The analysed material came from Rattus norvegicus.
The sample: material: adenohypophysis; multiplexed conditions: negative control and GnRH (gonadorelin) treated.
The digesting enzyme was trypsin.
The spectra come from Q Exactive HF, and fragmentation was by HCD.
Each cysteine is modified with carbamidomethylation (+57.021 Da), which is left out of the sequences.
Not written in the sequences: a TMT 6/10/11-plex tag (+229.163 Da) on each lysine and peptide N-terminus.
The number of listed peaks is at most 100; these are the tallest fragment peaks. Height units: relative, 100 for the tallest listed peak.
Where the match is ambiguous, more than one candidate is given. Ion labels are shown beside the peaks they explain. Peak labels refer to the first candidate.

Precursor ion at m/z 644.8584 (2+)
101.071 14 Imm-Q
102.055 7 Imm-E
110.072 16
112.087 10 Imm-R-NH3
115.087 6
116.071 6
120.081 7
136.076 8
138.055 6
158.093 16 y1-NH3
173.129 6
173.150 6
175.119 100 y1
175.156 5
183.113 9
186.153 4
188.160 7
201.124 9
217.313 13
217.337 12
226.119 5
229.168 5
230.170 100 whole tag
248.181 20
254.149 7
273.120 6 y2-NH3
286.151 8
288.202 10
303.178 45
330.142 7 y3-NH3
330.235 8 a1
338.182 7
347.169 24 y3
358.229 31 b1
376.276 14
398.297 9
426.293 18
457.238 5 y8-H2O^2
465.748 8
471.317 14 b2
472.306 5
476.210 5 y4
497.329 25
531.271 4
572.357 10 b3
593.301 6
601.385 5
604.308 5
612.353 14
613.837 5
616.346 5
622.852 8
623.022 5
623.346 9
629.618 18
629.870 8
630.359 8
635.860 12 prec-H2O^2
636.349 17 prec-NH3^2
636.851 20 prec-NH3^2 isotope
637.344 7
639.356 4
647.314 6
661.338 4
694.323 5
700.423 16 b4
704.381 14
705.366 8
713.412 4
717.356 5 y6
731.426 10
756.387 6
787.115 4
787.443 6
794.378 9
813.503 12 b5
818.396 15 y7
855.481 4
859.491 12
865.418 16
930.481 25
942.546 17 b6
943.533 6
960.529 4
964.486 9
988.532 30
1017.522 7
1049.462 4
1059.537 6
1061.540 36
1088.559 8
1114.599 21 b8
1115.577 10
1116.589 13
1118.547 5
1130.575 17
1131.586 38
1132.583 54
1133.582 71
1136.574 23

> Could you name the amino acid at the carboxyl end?
Arginine (R)

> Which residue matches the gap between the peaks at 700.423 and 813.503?
Observed 113.080, residue mass 113.084, matched to leucine or isoleucine (L/I).

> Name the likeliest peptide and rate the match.
QITQLEGDR (99%)

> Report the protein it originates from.
Syntaxin-8 (Stx8, Q9Z2Q7), residues 70 to 78.

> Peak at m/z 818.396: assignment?
The peak at m/z 818.396 is y7: the last 7 residues (TQLEGDR), charge 1+.